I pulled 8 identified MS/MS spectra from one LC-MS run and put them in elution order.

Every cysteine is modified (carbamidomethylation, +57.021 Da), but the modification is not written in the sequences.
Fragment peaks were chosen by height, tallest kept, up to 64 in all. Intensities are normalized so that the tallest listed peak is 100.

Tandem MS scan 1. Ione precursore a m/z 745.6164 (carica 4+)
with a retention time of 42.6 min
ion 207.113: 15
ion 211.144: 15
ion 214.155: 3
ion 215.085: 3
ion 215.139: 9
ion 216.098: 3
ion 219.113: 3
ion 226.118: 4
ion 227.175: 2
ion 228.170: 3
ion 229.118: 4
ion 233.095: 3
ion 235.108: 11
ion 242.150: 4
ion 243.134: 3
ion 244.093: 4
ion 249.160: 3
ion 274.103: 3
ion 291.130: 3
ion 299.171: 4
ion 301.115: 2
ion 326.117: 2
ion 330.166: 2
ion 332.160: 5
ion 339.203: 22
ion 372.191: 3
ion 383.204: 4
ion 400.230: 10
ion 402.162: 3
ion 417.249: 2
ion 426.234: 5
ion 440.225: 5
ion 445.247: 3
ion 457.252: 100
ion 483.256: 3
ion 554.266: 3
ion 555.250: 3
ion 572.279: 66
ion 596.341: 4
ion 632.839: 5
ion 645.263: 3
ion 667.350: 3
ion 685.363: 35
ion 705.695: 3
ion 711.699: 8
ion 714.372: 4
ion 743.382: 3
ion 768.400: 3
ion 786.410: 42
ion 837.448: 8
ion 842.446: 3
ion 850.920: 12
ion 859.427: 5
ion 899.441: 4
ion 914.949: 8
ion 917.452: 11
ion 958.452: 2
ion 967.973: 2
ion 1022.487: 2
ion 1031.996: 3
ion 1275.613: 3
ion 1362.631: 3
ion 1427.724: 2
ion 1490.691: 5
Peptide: YAPIQSGIM(+15.99)VTIHAYTGDQMTLDGPQR, probable, 90%
Mass error: +3.3 ppm; Species: Roseburia intestinalis
Fragment ions: 400.23 [y3], 457.25 [y4], 572.28 [y5], 685.36 [y6], 786.41 [y7], 917.45 [y8], 235.11 [b2], 332.16 [b3], 445.25 [b4], 1427.72 [b13], 714.37 [b13^2+], 967.97 [b18^2+], 1032.00 [b19^2+], 383.20 [y3-NH3], 440.23 [y4-NH3], 554.27 [y5-H2O], 555.25 [y5-NH3], 667.35 [y6-H2O], 768.40 [y7-H2O], 899.44 [y8-H2O], 207.11 [a2], 417.25 [a4], 211.14 [int(PI)], 214.16 [int(IQ-CO)], 215.09 [int(MT-H2O)], 215.14 [int(TI)], 216.10 [int(QS)], 226.12 [int(PQ)], 229.12 [int(LD)], 233.10 [int(MT)], 242.15 [int(IQ)], 244.09 [int(DQ)], 274.10 [int(TGD)], 301.12 [int(GDQ)], 330.17 [int(TLD)], 339.20 [int(PIQ)], 402.16 [int(TGDQ)], 426.23 [int(PIQS)], 483.26 [int(PIQSG)], 596.34 [int(PIQSGI)]

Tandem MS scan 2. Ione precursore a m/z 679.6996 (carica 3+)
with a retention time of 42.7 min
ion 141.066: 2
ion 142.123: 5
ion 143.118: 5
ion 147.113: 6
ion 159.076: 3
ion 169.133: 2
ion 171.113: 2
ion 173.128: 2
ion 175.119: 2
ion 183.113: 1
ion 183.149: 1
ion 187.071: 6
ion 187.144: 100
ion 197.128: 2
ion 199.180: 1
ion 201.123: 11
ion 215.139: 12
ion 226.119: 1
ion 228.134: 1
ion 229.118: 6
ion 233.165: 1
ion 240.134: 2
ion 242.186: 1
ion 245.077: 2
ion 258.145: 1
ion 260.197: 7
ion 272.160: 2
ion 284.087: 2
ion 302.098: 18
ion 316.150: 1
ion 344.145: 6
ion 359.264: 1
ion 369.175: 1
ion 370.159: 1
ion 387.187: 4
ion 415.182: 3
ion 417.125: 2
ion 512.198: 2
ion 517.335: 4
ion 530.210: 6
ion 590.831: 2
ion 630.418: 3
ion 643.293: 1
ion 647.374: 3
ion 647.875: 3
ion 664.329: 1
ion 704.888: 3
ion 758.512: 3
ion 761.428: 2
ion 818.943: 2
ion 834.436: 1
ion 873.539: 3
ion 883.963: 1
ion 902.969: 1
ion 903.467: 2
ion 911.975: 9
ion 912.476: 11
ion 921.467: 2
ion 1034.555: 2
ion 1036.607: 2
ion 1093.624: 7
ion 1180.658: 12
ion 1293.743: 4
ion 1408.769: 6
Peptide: TIGEDIDLSGYDKLGTVIK, secure, 99%
Mass error: +4.5 ppm; Species: Roseburia intestinalis
Fragment ions: 147.11 [y1], 260.20 [y2], 359.26 [y3], 517.34 [y5], 630.42 [y6], 758.51 [y7], 873.54 [y8], 1036.61 [y9], 1093.62 [y10], 1180.66 [y11], 590.83 [y11^2+], 1293.74 [y12], 647.37 [y12^2+], 1408.77 [y13], 704.89 [y13^2+], 761.43 [y14^2+], 818.94 [y15^2+], 911.98 [y17^2+], 215.14 [b2], 272.16 [b3], 242.19 [y2-H2O], 902.97 [y17-H2O^2+], 903.47 [y17-NH3^2+], 197.13 [b2-H2O], 187.14 [a2], 141.07 [int(GT-H2O)], 143.12 [int(IG-CO)], 159.08 [int(GT)], 171.11 [int(IG)], 173.13 [int(LS-CO)], 183.11 [int(LS-H2O)], 187.07 [int(GE)], 201.12 [int(LS)], 229.12 [int(DI)], 240.13 [int(LSG-H2O)], 245.08 [int(ED)], 258.15 [int(LSG)], 284.09 [int(GED-H2O)], 302.10 [int(GED)], 316.15 [int(DLS)], 344.15 [int(DID)], 415.18 [int(IGED)], 647.88 [y12^2+ M+1], 912.48 [y17^2+ M+1]

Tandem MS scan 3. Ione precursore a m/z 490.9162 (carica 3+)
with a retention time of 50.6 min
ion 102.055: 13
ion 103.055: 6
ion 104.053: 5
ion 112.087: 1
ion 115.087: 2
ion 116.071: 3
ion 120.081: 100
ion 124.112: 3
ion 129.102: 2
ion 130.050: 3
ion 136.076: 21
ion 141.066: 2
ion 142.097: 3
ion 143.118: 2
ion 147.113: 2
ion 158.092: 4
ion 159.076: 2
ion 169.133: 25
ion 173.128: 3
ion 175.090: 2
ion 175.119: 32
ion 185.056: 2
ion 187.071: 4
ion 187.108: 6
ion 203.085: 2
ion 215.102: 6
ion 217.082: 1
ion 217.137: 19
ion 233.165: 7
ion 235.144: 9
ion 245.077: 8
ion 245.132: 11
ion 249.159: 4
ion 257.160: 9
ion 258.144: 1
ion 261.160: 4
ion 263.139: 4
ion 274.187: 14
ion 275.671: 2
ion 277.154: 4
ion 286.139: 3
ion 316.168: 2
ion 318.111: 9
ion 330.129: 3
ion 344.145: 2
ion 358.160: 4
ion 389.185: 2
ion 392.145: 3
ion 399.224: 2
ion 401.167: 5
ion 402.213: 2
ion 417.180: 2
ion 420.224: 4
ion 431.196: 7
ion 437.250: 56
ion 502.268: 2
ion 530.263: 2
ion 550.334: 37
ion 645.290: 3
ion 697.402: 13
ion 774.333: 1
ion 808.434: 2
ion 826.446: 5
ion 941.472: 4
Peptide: LMADVDEFLYVR, secure, 99%
Mass error: +2.9 ppm; Species: Roseburia intestinalis
Fragment ions: 175.12 [y1], 274.19 [y2], 437.25 [y3], 550.33 [y4], 275.67 [y4^2+], 697.40 [y5], 826.45 [y6], 941.47 [y7], 245.13 [b2], 316.17 [b3], 431.20 [b4], 530.26 [b5], 645.29 [b6], 774.33 [b7], 158.09 [y1-NH3], 257.16 [y2-NH3], 420.22 [y3-NH3], 808.43 [y6-H2O], 217.14 [a2], 502.27 [a5], 159.08 [int(AD-CO)], 175.09 [int(MA-CO)], 187.07 [int(AD)], 187.11 [int(DV-CO)], 203.09 [int(MA)], 215.10 [int(DV)], 217.08 [int(DE-CO)], 233.17 [int(FL-CO)], 235.14 [int(YV-CO)], 245.08 [int(DE)], 249.16 [int(LY-CO)], 261.16 [int(FL)], 263.14 [int(YV)], 277.15 [int(LY)], 286.14 [int(ADV)], 318.11 [int(MAD)], 330.13 [int(DVD)], 344.15 [int(VDE)], 392.15 [int(DEF)], 401.17 [int(ADVD)], 417.18 [int(MADV)], 102.06 [imm E], 104.05 [imm M], 112.09 [imm R-NH3], 120.08 [imm F], 136.08 [imm Y]

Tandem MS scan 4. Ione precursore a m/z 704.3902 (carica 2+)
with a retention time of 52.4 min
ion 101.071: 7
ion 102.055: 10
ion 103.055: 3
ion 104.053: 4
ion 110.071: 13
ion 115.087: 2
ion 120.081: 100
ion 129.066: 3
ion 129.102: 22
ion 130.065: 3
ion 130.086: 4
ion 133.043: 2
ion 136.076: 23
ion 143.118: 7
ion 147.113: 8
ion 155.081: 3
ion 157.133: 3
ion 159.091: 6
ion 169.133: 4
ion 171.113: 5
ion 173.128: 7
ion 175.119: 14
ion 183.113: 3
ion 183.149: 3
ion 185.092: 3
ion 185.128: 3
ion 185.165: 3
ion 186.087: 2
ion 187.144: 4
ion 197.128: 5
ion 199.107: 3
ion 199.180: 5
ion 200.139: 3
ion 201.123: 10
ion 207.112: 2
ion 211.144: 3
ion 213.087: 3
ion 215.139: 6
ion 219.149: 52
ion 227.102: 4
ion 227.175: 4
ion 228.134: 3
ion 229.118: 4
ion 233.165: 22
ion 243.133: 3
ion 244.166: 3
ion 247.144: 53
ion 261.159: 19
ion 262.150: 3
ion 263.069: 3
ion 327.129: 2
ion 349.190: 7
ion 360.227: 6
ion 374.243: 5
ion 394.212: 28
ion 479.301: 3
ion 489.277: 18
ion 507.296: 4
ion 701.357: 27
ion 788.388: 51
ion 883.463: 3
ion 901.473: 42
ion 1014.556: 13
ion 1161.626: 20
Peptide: FVFLLSPDNLSR, secure, 99%
Mass error: +7.1 ppm
Fragment ions: 175.12 [y1], 262.15 [y2], 489.28 [y4], 701.36 [y6], 788.39 [y7], 901.47 [y8], 1014.56 [y9], 1161.63 [y10], 247.14 [b2], 394.21 [b3], 507.30 [b4], 883.46 [y8-H2O], 219.15 [a2], 479.30 [a4], 173.13 [int(LS-CO)], 183.11 [int(LS-H2O)], 185.09 [int(SP)], 199.18 [int(LL-CO)], 200.14 [int(NL-CO)], 201.12 [int(LS)], 213.09 [int(PD)], 227.18 [int(LL)], 228.13 [int(NL)], 233.17 [int(FL-CO)], 261.16 [int(FL)], 327.13 [int(PDN)], 360.23 [int(VFL)], 374.24 [int(FLL)], 120.08 [imm F]

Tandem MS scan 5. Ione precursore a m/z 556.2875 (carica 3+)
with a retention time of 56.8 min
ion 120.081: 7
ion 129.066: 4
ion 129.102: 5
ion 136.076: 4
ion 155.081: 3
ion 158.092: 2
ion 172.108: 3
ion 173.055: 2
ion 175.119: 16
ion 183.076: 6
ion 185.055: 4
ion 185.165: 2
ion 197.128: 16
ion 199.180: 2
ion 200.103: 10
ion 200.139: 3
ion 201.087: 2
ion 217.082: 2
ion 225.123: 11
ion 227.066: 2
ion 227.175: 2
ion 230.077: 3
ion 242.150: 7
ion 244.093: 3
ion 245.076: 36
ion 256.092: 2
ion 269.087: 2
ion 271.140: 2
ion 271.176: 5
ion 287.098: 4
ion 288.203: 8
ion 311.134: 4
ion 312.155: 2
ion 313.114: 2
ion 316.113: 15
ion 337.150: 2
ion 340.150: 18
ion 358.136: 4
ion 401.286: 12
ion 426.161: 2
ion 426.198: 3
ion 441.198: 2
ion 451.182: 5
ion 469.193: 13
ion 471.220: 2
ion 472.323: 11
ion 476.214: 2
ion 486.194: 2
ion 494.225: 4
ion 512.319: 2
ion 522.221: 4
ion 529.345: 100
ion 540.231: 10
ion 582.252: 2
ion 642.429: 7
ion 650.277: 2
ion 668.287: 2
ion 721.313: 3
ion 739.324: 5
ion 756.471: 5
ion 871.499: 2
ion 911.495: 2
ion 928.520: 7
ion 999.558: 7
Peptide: (-17.03)-QLDEAQAGDNIGALLR, secure, 99%
Mass error: +5.1 ppm; Species: Roseburia intestinalis
Fragment ions: 175.12 [y1], 288.20 [y2], 401.29 [y3], 472.32 [y4], 529.35 [y5], 642.43 [y6], 756.47 [y7], 871.50 [y8], 928.52 [y9], 999.56 [y10], 225.12 [b2], 340.15 [b3], 469.19 [b4], 540.23 [b5], 668.29 [b6], 739.32 [b7], 158.09 [y1-NH3], 271.18 [y2-NH3], 512.32 [y5-NH3], 911.50 [y9-NH3], 451.18 [b4-H2O], 522.22 [b5-H2O], 650.28 [b6-H2O], 721.31 [b7-H2O], 197.13 [a2], 312.16 [a3], 441.20 [a4], 129.07 [int(AG)], 172.11 [int(AQ-CO)], 173.06 [int(GD)], 183.08 [int(EA-H2O)], 199.18 [int(LL-CO)], 200.10 [int(AQ)], 201.09 [int(EA)], 217.08 [int(DE-CO)], 227.07 [int(DE-H2O)], 227.18 [int(LL)], 230.08 [int(DN)], 242.15 [int(IGA)], 244.09 [int(AGD)], 245.08 [int(DE)], 271.14 [int(AQA)], 287.10 [int(GDN)], 316.11 [int(DEA)], 358.14 [int(AGDN)]

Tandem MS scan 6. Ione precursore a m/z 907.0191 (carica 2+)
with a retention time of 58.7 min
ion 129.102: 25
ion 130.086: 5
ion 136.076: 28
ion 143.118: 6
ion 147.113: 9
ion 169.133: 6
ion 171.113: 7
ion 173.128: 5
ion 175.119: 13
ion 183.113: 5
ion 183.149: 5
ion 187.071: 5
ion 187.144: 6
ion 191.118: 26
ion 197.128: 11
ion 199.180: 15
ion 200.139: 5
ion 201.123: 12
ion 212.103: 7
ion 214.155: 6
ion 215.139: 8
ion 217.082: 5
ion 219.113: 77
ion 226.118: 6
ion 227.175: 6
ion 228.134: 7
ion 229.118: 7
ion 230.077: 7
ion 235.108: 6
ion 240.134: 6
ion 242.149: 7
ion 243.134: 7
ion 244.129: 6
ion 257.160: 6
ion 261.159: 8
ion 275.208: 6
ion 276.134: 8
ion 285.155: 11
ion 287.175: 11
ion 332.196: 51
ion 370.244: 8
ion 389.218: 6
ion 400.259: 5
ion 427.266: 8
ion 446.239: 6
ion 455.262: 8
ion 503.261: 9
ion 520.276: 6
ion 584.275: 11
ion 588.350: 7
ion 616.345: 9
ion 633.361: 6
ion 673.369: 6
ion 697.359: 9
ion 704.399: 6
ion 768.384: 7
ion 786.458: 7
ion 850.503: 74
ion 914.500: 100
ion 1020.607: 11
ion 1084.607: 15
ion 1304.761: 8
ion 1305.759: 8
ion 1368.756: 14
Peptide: AFLIGGGIGIPPM(+15.99)LELAK, probable, 90%
Mass error: +0.9 ppm; Species: Roseburia intestinalis
Fragment ions: 147.11 [y1], 914.50 [y8], 1084.61 [y10], 1368.76 [y14], 219.11 [b2], 332.20 [b3], 616.35 [b7], 129.10 [y1-H2O], 130.09 [y1-NH3], 200.14 [y2-H2O], 201.12 [y2-NH3], 850.50 [y8-CH4SO], 1020.61 [y10-CH4SO], 1304.76 [y14-CH4SO], 427.27 [b4-H2O], 191.12 [a2], 588.35 [a7], 143.12 [int(IG-CO)], 171.11 [int(IG)], 199.18 [int(LI-CO)], 215.14 [int(LE-CO)], 227.18 [int(LI)], 228.13 [int(IGG)], 243.13 [int(LE)], 261.16 [int(FL)], 285.16 [int(IGGG)], 584.28 [int(PPM(+15.99)LE)], 697.36 [int(PPM(+15.99)LEL)], 1305.76 [y14-CH4SO M+1]

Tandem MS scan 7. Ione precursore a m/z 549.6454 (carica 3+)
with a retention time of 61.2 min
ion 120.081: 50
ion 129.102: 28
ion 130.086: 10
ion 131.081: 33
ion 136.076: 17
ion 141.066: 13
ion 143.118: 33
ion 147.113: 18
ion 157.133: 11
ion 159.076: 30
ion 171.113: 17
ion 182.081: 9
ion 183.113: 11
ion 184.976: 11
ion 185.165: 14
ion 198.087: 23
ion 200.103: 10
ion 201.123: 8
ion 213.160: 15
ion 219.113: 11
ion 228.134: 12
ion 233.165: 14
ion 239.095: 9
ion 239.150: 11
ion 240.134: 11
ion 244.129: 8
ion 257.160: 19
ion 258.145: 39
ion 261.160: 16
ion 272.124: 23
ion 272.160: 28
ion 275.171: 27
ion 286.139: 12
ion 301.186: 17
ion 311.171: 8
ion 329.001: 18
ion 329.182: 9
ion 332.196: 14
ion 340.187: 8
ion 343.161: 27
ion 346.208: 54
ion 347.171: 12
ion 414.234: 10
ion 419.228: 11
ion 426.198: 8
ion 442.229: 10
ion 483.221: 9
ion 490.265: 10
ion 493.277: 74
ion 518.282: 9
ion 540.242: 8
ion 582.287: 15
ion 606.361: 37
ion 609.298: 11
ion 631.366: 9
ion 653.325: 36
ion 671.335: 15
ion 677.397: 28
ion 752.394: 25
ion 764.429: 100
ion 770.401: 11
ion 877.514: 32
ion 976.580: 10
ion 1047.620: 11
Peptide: GTGIDGVAVISAIFAQK, secure, 99%
Mass error: +6.3 ppm; Species: Roseburia intestinalis
Fragment ions: 147.11 [y1], 275.17 [y2], 346.21 [y3], 493.28 [y4], 606.36 [y5], 677.40 [y6], 764.43 [y7], 877.51 [y8], 976.58 [y9], 1047.62 [y10], 159.08 [b2], 329.18 [b4], 671.34 [b8], 770.40 [b9], 129.10 [y1-H2O], 130.09 [y1-NH3], 257.16 [y2-H2O], 258.15 [y2-NH3], 141.07 [b2-H2O], 198.09 [b3-H2O], 311.17 [b4-H2O], 426.20 [b5-H2O], 483.22 [b6-H2O], 582.29 [b7-H2O], 653.33 [b8-H2O], 752.39 [b9-H2O], 131.08 [a2], 301.19 [a4], 143.12 [int(GI-CO)], 171.11 [int(GI)], 183.11 [int(IS-H2O)], 185.17 [int(VI-CO)], 200.10 [int(AQ)], 201.12 [int(IS)], 213.16 [int(VI)], 219.11 [int(FA)], 228.13 [int(GVA)], 233.17 [int(IF-CO)], 261.16 [int(IF)], 272.12 [int(DGV)], 272.16 [int(TGI)], 286.14 [int(GID)], 332.20 [int(AIF)], 343.16 [int(GIDG)], 347.17 [int(FAQ)], 419.23 [int(SAIF)], 120.08 [imm F]

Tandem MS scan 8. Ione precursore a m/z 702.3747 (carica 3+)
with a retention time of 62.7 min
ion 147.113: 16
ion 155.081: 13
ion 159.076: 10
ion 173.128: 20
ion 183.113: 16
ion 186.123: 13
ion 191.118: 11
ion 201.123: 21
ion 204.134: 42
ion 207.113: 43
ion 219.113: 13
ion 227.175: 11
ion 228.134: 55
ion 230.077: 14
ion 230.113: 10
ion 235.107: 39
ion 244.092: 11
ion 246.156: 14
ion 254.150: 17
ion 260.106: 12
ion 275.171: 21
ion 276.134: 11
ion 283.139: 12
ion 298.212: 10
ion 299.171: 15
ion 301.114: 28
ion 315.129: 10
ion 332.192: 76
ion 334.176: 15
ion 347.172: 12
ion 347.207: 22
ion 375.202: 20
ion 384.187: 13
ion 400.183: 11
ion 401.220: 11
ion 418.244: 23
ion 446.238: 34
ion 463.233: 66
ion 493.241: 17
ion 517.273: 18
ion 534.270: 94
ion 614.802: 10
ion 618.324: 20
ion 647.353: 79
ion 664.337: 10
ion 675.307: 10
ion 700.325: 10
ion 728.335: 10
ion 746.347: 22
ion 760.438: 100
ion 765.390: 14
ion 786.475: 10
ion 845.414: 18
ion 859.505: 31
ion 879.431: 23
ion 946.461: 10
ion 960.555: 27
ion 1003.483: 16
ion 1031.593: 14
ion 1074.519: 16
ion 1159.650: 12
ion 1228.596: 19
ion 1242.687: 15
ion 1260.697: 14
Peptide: AGVFAGGDAVTGAATVILAMGAGK, secure, 99%
Mass error: +1.7 ppm; Species: Roseburia intestinalis
Fragment ions: 147.11 [y1], 204.13 [y2], 275.17 [y3], 332.19 [y4], 463.23 [y5], 534.27 [y6], 647.35 [y7], 760.44 [y8], 859.51 [y9], 960.56 [y10], 1031.59 [y11], 1159.65 [y13], 1260.70 [y14], 228.13 [b3], 375.20 [b4], 446.24 [b5], 675.31 [b8], 746.35 [b9], 845.41 [b10], 946.46 [b11], 1003.48 [b12], 1074.52 [b13], 186.12 [y2-H2O], 1242.69 [y14-H2O], 728.34 [b9-H2O], 1228.60 [b15-H2O], 347.21 [a4], 418.24 [a5], 159.08 [int(TG)], 173.13 [int(VT-CO)], 183.11 [int(VT-H2O)], 191.12 [int(FA-CO)], 201.12 [int(VT)], 219.11 [int(FA)], 227.18 [int(IL)], 230.08 [int(GGD)], 230.11 [int(TGA)], 244.09 [int(GDA)], 260.11 [int(AMG)], 276.13 [int(FAG)], 298.21 [int(ILA)], 301.11 [int(AGGD)]

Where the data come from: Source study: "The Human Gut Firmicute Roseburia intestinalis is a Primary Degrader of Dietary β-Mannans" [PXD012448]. The material is from Roseburia intestinalis L1-82. Conditions of this sample: strain: L1-82; genome: PRJNA30005; medium: YCFA with 0.5% glucose; time: mid-exponential phase. Peptides were generated by digestion with trypsin. MS/MS on Q Exactive, fragmentation by HCD.